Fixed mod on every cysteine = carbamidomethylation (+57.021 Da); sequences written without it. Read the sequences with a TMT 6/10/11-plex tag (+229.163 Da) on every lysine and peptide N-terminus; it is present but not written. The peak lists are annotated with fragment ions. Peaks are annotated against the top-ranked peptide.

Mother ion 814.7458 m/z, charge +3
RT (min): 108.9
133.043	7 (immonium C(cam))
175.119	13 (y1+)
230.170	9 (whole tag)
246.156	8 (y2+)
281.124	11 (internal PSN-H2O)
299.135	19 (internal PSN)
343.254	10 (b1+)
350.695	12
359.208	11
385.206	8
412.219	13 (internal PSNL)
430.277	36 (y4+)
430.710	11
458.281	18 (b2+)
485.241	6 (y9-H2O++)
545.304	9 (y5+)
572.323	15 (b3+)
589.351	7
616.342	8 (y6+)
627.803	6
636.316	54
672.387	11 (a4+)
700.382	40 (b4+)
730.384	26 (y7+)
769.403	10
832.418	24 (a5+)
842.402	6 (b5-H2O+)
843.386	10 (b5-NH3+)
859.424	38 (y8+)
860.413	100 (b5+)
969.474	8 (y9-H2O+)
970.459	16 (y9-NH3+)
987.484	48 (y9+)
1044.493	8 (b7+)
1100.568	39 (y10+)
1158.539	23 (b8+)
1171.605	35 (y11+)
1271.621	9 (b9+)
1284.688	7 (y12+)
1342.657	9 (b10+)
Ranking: {"IDNQCPSNLAIQENAN[Deamidated]ALAR": 0.99}
Backbone bonds with an ion: 17 of 19
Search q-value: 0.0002
Protein match: Fructose-bisphosphate aldolase (ALDOB, A0ABI7WN22)
Protein's organism: Felis catus
Neutral mass: 2441.216 Da
Residues whose order the peaks leave open: P6-S7, A17-L18

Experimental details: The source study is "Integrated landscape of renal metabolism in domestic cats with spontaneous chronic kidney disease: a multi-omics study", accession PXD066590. Source organism: Felis catus. Conditions of this sample: material: kidney cortex. The digestion used trypsin. The instrument used was Orbitrap Fusion Lumos.